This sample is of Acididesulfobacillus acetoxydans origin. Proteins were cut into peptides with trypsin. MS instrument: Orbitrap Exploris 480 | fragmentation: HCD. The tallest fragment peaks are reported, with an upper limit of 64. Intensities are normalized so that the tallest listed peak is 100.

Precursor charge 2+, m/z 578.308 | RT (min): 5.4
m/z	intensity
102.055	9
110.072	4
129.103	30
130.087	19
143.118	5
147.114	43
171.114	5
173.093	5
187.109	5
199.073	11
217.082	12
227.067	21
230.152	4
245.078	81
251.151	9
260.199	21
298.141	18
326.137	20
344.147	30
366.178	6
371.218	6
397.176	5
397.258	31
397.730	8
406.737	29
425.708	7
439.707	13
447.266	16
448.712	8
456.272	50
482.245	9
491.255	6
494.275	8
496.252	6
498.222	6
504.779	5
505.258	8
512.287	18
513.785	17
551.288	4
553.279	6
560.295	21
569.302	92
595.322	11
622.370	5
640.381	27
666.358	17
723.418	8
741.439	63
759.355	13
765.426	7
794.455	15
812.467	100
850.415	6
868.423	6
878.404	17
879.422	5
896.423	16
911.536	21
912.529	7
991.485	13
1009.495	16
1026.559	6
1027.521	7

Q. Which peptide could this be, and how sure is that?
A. EDVATKDHLK (prob. 0.99)

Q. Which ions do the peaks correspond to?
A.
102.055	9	a1
110.072	4	Imm-H
129.103	30	y1-18
130.087	19	y1-17
143.118	5	int(VA-28)
147.114	43	y1
171.114	5	int(VA)
173.093	5	int(AT)
187.109	5	?
199.073	11	?
217.082	12	a2
227.067	21	b2-18
230.152	4	int(TK)
245.078	81	b2
251.151	9	int(HL)
260.199	21	y2
298.141	18	?
326.137	20	b3-18
344.147	30	b3
366.178	6	int(DHL)
371.218	6	y6^2+
397.176	5	b4-18
397.258	31	y3
397.730	8	y7-18^2+
406.737	29	y7^2+
425.708	7	?
439.707	13	b8-18^2+
447.266	16	y8-18^2+
448.712	8	b8^2+
456.272	50	y8^2+
482.245	9	?
491.255	6	?
494.275	8	y4-18
496.252	6	b9-18^2+
498.222	6	b5-18
504.779	5	y9-18^2+
505.258	8	b9^2+
512.287	18	y4
513.785	17	y9^2+
551.288	4	?
553.279	6	?
560.295	21	?
569.302	92	p-18^2+
595.322	11	?
622.370	5	y5-18
640.381	27	y5
666.358	17	?
723.418	8	y6-18
741.439	63	?
759.355	13	b7
765.426	7	?
794.455	15	y7-18
812.467	100	y7
850.415	6	?
868.423	6	a8
878.404	17	b8-18
879.422	5	?
896.423	16	b8
911.536	21	y8
912.529	7	?
991.485	13	b9-18
1009.495	16	b9
1026.559	6	y9
1027.521	7	?